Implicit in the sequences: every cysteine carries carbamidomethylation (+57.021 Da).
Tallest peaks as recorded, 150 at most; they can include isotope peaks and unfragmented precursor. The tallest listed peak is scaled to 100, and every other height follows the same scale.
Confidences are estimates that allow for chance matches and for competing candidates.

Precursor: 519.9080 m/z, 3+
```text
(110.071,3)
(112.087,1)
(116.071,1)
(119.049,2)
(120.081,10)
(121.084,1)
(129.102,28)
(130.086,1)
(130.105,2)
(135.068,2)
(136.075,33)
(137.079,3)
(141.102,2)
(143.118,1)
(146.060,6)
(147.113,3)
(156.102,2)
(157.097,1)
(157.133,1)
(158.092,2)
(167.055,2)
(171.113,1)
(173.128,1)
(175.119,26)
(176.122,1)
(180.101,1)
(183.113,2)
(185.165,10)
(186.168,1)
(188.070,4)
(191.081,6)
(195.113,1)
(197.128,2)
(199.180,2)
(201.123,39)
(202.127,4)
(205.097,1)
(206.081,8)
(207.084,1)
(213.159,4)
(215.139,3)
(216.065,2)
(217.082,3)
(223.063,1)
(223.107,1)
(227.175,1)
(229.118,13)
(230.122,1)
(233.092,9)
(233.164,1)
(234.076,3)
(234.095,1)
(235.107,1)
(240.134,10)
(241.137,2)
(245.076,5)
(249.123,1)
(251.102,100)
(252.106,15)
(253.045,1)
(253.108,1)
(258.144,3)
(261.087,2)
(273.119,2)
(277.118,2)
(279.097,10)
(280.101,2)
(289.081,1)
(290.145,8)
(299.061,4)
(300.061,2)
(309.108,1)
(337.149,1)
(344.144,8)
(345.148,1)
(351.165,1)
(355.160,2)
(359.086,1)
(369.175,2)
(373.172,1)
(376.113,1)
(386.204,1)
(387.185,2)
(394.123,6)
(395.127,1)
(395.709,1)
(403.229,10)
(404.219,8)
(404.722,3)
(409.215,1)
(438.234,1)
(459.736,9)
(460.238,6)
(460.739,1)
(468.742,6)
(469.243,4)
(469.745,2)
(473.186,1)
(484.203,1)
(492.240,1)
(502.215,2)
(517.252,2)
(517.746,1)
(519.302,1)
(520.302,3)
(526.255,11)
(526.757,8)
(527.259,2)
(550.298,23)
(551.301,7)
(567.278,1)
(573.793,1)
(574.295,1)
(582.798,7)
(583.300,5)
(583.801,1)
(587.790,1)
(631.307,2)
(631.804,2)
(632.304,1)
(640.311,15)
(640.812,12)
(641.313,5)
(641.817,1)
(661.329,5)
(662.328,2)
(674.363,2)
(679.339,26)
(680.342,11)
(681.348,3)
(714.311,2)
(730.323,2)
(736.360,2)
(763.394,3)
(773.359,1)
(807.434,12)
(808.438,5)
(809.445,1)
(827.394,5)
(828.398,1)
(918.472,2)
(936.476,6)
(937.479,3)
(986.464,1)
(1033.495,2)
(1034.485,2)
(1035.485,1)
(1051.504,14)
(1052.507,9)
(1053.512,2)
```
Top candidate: DYDIDEKEFLDR
Posterior probability: 99%
Modifications: none | Molecular formula: C68H100N16O26 | Calculated mass: 1556.6995 Da | Precursor error: +1.7 ppm | Share of listed intensity explained: 78% | Bond coverage: 10 of 11 | Protein's organism: Acetivibrio thermocellus | Observed mass: 1556.702 Da | Stretches of unproven order: D1-Y2
Peak labels: 112.087 (Imm-R-NH3), 120.081 (Imm-F), 121.084 (Imm-F 13C), 136.075 (Imm-Y), 137.079 (Imm-Y 13C), 158.092 (y1-NH3), 175.119 (y1), 176.122 (y1 13C), 201.123 (int(DI-CO)), 202.127 (int(DI-CO) 13C), 217.082 (int(DE-CO)), 229.118 (int(DI)), 230.122 (int(DI) 13C), 240.134 (int(EK-H2O)), 241.137 (int(EK-H2O) 13C), 245.076 (int(DE)), 249.123 (int(EF-CO)), 251.102 (a2), 252.106 (a2 13C), 253.108 (a2 13C2), 258.144 (int(EK)), 261.087 (b2-H2O), 273.119 (y2-NH3), 277.118 (int(EF)), 279.097 (b2), 280.101 (b2 13C), 290.145 (y2), 344.144 (int(DID)), 345.148 (int(DID) 13C), 355.160 (int(DEK-H2O)), 369.175 (int(EKE-H2O)), 373.172 (int(DEK)), 376.113 (b3-H2O), 386.204 (y3-NH3), 387.185 (int(EKE)), 394.123 (b3), 395.127 (b3 13C), 395.709 (y6-NH3^2), 403.229 (y3), 404.219 (y6^2), 404.722 (y6^2 13C), 459.736 (y7-H2O^2), 460.238 (y7-H2O^2 13C), 460.739 (y7-H2O^2 13C2), 468.742 (y7^2), 469.243 (y7^2 13C), 469.745 (y7^2 13C2), 473.186 (int(DIDE)), 502.215 (int(DEKE)), 517.252 (y8-H2O^2), 517.746 (y8-NH3^2), 526.255 (y8^2), 526.757 (y8^2 13C), 527.259 (y8^2 13C2), 550.298 (y4), 551.301 (y4 13C), 573.793 (y9-H2O^2), 574.295 (y9-H2O^2 13C), 582.798 (y9^2), 583.300 (y9^2 13C), 583.801 (y9^2 13C2), 631.307 (y10-H2O^2), 631.804 (y10-H2O^2 13C), 632.304 (y10-H2O^2 13C2), 640.311 (y10^2), 640.812 (y10^2 13C), 641.313 (y10^2 13C2), 641.817 (y10^2 13C3), 661.329 (y5-H2O), 662.328 (y5-H2O 13C), 679.339 (y5), 680.342 (y5 13C), 681.348 (y5 13C2), 807.434 (y6), 808.438 (y6 13C), 809.445 (y6 13C2), 918.472 (y7-H2O), 936.476 (y7), 937.479 (y7 13C), 1033.495 (y8-H2O), 1034.485 (y8-NH3), 1035.485 (y8-NH3 13C), 1051.504 (y8), 1052.507 (y8 13C), 1053.512 (y8 13C2)

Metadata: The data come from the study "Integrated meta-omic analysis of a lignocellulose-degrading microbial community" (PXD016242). Recorded for this sample: organism: SEM1b microbial consortium (Ruminiclostridium thermocellum, Coprothermobacter proteolyticus, Methanothermobacter thermautotrophicus and others); material: cells from culture; medium: spruce cellulose medium; time: 18 h. Protease: trypsin. Precursors were fragmented using HCD; instrument: Q Exactive.